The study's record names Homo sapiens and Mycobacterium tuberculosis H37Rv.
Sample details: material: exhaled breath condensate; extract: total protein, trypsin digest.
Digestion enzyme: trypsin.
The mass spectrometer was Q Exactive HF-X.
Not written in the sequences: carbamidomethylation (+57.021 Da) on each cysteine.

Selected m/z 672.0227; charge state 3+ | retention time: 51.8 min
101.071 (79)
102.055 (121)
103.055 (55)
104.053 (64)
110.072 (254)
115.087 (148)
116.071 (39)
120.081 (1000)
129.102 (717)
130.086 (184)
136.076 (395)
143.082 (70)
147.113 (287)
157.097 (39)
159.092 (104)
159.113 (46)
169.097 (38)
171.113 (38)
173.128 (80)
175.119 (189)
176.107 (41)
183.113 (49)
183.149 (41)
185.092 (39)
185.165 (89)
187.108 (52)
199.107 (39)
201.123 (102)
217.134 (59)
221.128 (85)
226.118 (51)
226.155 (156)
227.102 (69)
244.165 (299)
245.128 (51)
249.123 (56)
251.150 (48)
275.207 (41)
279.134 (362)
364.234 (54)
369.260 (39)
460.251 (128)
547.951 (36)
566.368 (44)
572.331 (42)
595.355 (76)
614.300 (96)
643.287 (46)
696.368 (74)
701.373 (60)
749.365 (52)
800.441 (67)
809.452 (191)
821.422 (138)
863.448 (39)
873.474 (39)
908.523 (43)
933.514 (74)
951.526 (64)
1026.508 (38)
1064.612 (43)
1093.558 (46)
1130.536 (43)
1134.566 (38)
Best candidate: FPKPPEIANGYVEHLFR
Assignment confidence: confident
Formula: C96H140N24O24; Cleavages seen: 9 of 16; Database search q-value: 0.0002
Explained peaks: imm(F) (120.08); imm(Y) (136.08); imm(H) (110.07); b7 (809.45); y1 (175.12); y14++ (821.42); imm(E) (102.06); b6 (696.37); y6 (800.44); y5 (701.37); a2 (217.13); b2 (245.13); y4 (572.33); y9 (1134.57); y14+++ (547.95)